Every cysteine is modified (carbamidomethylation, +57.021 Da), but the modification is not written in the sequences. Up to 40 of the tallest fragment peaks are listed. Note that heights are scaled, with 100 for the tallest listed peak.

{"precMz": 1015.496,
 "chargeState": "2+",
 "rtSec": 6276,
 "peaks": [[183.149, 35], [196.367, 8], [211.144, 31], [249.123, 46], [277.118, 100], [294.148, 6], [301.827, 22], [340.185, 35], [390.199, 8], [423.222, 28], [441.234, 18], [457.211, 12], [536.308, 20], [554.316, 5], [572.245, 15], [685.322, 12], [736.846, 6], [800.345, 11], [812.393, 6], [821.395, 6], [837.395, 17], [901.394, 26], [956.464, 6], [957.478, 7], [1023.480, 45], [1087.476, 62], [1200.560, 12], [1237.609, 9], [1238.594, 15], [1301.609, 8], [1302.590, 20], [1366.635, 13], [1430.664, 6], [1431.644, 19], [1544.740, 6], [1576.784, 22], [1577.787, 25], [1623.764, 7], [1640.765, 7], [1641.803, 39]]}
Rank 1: FEIPLETIWTDIDYM[Oxidation]K
Posterior probability: 0.99
Lower-ranked matches: none close
PTMs: oxidation on M15 | Elemental formula: C95H140N18O29S | Calculated mass: 2028.9754 Da | Explained intensity: 71% | Backbone bonds with an ion: 11 of 15 | Source protein: alpha-glucosidase (SMACR_05780, A0A8S8ZEP9) | Position in protein: 562-577 | Neutral mass: 2028.977 Da | Stretches of unproven order: F1-E2, P4-E6, M15-K16
Fragment matches: int(IP-CO) at 183.149, int(IP) at 211.144, a2 at 249.123, b2 at 277.118, y2 at 294.148, int(EIP) at 340.185, b3 at 390.199, int(PLET) at 441.234, y3 at 457.211, int(PLETI) at 554.316, y4 at 572.245, y5 at 685.322, y6 at 800.345, y7-CH4SO at 837.395, y7 at 901.394, y8-CH4SO at 1023.480, y8 at 1087.476, y9 at 1200.560, y10-CH4SO at 1237.609, y10 at 1301.609, y13-CH4SO at 1576.784, y13-CH4SO isotope at 1577.787, y13-NH3 at 1623.764

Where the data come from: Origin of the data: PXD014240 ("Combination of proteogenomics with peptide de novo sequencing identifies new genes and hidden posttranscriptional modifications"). Organism: Sordaria macrospora. Digest: trypsin.